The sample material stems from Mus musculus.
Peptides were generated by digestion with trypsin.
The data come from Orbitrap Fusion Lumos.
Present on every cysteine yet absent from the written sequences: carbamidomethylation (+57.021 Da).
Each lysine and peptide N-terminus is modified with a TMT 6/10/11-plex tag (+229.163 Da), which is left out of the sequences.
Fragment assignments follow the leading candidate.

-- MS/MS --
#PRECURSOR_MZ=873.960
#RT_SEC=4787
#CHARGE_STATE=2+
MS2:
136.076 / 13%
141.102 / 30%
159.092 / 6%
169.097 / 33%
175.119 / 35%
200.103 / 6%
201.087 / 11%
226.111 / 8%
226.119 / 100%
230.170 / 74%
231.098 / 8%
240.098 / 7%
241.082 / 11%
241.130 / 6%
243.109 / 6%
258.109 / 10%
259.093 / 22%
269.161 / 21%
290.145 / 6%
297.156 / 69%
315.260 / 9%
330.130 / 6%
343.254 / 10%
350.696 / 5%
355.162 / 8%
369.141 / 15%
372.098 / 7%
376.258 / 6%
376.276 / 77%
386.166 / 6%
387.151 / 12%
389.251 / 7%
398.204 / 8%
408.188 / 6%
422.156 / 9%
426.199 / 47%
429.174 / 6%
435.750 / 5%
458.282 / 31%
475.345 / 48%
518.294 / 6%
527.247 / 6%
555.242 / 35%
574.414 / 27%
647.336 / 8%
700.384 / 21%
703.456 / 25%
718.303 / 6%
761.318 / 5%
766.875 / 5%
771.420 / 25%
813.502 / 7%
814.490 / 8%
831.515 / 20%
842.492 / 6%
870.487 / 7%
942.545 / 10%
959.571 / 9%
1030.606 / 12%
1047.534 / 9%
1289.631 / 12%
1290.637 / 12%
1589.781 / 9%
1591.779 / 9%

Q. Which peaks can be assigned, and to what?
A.
175.119 y1+
230.170 cleaved tag
315.260 a1+
343.254 b1+
389.251 y3+
458.282 b2+
518.294 y4+
647.336 y5+
700.384 b4+
771.420 b5+
842.492 a6+
870.487 b6+
1047.534 y9+
1289.631 y11+
1290.637 y11+ 13C

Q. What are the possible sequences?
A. LDNQAVTEEELTR
Chance of being right: 0.99